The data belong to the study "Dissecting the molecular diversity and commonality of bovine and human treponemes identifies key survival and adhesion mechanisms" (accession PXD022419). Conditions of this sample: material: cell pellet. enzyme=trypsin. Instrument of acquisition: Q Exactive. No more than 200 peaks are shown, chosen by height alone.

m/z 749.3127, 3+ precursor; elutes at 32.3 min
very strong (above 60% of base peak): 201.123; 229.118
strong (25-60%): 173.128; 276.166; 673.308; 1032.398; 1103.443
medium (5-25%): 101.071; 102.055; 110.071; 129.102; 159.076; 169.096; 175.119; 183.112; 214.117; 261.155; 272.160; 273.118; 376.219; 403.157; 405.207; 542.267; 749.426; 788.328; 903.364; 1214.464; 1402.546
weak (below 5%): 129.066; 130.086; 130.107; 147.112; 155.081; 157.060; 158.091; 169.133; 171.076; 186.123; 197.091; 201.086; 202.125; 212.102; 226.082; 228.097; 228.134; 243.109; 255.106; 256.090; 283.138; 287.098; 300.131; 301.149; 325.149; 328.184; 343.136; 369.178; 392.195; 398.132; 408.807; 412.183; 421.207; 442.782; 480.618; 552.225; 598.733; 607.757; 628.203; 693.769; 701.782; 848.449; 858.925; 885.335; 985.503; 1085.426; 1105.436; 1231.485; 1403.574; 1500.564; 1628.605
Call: VEVNSAEDGNQAEDDMHETR
ID confidence: almost certain
Modifications: none
Molecular formula: C87H136N28O40S
Calculated mass: 2244.9189 Da
Error: -1.2 ppm
Explained intensity: 73%
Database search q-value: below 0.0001
Observed mass: 2244.916 Da
Residues whose order the peaks leave open: V1-E2, N4-D8, G9-N10
Assignments:
mz,ion
175.12,y1
276.17,y2
405.21,y3
542.27,y4
673.31,y5
788.33,y6
903.36,y7
1032.40,y8
1103.44,y9
552.23,y9++
1231.49,y10
1402.55,y12
701.78,y12++
229.12,b2
328.18,b3
158.09,y1-NH3
885.34,y7-H2O
1085.43,y9-H2O
1214.46,y10-NH3
1500.56,y13-NH3
1628.61,y14-H2O
201.12,a2
159.08,int(SA)
186.12,int(VN-CO)
201.09,int(AE)
214.12,int(VN)
243.11,int(NQ)
255.11,int(NSA-H2O)
273.12,int(NSA)
283.14,int(VNS-H2O)
287.10,int(DGN)
300.13,int(GNQ)
301.15,int(VNS)
101.07,immonium Q
102.06,immonium E
110.07,immonium H
202.13,a2 isotope